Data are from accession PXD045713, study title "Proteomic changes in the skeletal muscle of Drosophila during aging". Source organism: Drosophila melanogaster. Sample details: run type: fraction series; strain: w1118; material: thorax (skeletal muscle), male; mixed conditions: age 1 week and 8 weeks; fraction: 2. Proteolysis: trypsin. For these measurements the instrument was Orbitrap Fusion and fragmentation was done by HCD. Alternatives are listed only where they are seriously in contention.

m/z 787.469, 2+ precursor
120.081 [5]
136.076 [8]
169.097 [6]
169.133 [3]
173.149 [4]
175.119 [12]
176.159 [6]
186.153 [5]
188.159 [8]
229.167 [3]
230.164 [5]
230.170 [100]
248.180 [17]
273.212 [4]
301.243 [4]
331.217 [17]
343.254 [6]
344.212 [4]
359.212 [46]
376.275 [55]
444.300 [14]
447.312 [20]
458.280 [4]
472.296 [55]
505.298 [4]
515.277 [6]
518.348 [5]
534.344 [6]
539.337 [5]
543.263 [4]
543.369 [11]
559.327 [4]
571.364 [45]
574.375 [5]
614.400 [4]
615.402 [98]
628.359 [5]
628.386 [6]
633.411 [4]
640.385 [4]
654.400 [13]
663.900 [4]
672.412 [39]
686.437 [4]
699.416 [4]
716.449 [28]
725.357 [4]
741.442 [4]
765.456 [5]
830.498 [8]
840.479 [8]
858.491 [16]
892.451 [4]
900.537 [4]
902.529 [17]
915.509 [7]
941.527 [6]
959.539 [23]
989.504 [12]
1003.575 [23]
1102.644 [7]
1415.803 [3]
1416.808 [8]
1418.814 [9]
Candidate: (tmt)-ELVTWTPAAK(tmt) 99%
Theoretical neutral mass: 1572.9281 Da
Intensity explained: 75%
Bond coverage: 9 of 9
From protein: Nucleoside diphosphate kinase (awd, P08879)
Residues: 139-148
Precursor neutral mass: 1572.923 Da
Fragment ions:
169.097  internal PA
230.170  cleaved tag
331.217  a1+
359.212  b1+
376.275  y1+
444.300  a2+
447.312  y2+
472.296  b2+
518.348  y3+
543.369  a3+
571.364  b3+
615.402  y4+
654.400  b4-H2O+
672.412  b4+
699.416  y5-NH3+
716.449  y5+
830.498  a5+
840.479  b5-H2O+
858.491  b5+
902.529  y6+
941.527  b6-H2O+
959.539  b6+
1003.575  y7+
1102.644  y8+